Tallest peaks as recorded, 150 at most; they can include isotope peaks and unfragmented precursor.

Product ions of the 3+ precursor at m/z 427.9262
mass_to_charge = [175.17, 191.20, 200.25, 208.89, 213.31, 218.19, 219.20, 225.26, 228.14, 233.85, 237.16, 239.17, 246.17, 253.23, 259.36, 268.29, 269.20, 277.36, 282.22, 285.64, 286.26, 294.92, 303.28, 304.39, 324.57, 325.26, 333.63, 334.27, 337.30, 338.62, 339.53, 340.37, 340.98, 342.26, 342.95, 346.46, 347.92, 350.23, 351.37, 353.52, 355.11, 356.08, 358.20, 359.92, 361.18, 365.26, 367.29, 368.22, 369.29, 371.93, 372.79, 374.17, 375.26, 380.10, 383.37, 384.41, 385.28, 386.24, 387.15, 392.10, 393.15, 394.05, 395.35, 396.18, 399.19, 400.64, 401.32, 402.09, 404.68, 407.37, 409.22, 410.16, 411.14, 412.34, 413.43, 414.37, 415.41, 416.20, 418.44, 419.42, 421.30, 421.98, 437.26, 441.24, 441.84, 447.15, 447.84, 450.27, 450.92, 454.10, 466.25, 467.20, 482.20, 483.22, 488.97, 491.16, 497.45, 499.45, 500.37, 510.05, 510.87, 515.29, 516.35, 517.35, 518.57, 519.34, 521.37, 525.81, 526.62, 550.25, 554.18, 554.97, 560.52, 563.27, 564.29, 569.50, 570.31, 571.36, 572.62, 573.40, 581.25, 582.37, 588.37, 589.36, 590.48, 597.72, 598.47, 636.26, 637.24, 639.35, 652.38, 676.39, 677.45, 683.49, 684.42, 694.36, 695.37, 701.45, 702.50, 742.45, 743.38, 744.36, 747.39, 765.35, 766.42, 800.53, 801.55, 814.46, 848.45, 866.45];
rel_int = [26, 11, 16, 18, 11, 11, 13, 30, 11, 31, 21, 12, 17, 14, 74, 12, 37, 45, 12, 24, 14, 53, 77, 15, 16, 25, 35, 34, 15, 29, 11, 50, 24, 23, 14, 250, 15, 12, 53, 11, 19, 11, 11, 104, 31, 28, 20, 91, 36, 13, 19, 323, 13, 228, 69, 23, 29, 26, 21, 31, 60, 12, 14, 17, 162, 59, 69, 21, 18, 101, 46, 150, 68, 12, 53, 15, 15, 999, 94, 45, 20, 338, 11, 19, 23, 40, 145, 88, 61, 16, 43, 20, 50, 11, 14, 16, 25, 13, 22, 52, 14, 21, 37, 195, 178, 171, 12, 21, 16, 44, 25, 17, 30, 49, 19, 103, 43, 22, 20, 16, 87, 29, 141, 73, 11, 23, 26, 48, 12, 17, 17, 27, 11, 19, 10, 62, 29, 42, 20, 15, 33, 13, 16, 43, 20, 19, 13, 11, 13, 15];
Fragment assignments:
mz,ion
175.17,y1 +R
303.28,y2 +K
416.20,y3 +L
517.35,y4 +T
588.37,y5 +A
701.45,y6 +L
450.27,y8^2 +VV
346.46,y9^3 +H
569.50,y10^2 +T
380.10,y10^3
482.20,b5
581.25,b6 +V
694.36,b7 +L
765.35,b8 +A
374.17,b8-H2O^2 or y10-H2O^3
399.19,y11^3 or y3-NH3
421.98,prec-H2O^3
483.22,b5 M+1
582.37,b6 M+1
589.36,y5 M+1
695.37,b7 M+1
702.50,y6 M+1
766.42,b8 M+1
Sequences that fit:
1. SGTHVVLATLKR (confidence 99%)
Formula: C56H100N18O16; Explained intensity: 46%; Protein match: Proteasome endopeptidase complex (CHLRE_06g304300v5, A0A2K3DR83); Protein positions: 15-26; Protein's organism: Chlamydomonas reinhardtii; Residues whose order the peaks leave open: S1-G2

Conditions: Material from Chlamydomonas reinhardtii was analysed. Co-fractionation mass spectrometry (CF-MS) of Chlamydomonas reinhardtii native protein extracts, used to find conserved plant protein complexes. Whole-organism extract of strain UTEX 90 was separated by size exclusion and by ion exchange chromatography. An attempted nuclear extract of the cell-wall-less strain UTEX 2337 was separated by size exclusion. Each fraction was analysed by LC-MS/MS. Experimental condition: run type: fraction series; material: whole cells; fraction: 50. Proteins were subjected to digestion with trypsin. Fragmentation = CID. Fragment tolerance: 0.5 m/z.